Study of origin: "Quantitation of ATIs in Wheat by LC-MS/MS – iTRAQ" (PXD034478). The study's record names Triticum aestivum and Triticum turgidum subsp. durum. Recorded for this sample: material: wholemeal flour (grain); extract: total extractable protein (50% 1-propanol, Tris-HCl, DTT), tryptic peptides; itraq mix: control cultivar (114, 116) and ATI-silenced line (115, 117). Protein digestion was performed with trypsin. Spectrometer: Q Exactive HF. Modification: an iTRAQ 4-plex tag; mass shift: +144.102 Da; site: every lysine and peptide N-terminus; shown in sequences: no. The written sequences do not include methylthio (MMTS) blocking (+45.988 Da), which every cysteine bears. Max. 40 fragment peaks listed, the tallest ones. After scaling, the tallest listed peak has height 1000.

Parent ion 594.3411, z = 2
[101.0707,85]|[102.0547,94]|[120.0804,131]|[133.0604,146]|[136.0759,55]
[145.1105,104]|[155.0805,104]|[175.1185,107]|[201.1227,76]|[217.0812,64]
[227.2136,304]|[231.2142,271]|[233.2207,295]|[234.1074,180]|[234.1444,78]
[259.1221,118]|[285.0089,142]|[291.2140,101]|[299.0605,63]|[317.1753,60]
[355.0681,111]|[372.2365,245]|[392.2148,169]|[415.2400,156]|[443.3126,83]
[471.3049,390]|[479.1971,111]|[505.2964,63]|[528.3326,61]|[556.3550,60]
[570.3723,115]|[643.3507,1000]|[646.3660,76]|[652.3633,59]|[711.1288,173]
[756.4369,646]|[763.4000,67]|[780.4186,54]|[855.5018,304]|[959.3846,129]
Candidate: AAQLDIVVTN [high]
Calculated mass: 1186.6679 Da | Mass error: -0.2 ppm | Matched intensity: 40% | Cleavages seen: 6 of 9 | Measured neutral mass: 1186.668 Da | Cleavage: one end was not made by the enzyme | Order not fixed by the main ion series: A1-Q3, L4-D5
Ion assignments: 101.07 Imm-Q, 133.06 y_1, 145.11 cleaved tag, 217.08 y_2-NH3, 234.11 y_2, 415.24 b_3, 643.35 b_5, 756.44 b_6, 855.50 b_7